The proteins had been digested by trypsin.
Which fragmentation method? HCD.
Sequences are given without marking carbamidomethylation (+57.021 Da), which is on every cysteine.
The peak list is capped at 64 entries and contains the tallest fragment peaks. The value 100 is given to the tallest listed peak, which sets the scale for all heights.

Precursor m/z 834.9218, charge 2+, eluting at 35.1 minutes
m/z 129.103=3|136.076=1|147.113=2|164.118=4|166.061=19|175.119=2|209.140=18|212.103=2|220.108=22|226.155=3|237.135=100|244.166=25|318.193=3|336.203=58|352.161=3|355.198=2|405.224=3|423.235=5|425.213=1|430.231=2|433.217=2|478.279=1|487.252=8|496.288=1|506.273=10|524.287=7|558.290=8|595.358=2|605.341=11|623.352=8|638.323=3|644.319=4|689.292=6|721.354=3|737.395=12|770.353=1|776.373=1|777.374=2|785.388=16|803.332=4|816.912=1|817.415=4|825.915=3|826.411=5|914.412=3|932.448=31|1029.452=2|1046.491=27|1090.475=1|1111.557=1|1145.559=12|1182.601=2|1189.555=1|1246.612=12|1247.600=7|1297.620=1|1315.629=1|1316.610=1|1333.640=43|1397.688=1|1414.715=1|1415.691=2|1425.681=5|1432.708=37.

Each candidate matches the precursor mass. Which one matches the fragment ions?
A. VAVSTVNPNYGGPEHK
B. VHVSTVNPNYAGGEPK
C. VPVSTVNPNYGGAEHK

Option B, VHVSTVNPNYAGGEPK. Matches among the b and y ions: 2 for A, 22 for B and 2 for C.

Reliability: 0.99
Assignments: y1-H2O 129.10, immonium Y 136.08, y1 147.11, a2 209.14, int NP 212.10, y2-H2O 226.16, b2 237.14, y2 244.17, b3-H2O 318.19, b3 336.20, y3-H2O 355.20, b4-H2O 405.22, b4 423.24, int HVST 425.21, y4 430.23, y5 487.25, a5 496.29, b5-H2O 506.27, b5 524.29, y6 558.29, a6 595.36, b6-H2O 605.34, b6 623.35, y7 721.35, b7 737.40, y15++ 785.39, b8-NH3 817.42, precursor-H2O++ 825.92, precursor-NH3++ 826.41, y9 932.45, y10 1046.49, b10 1111.56, y11 1145.56, b11 1182.60, y12 1246.61, y13-H2O 1315.63, y13-NH3 1316.61, y13 1333.64, a14 1397.69, y14-NH3 1415.69, b14 1425.68, y14 1432.71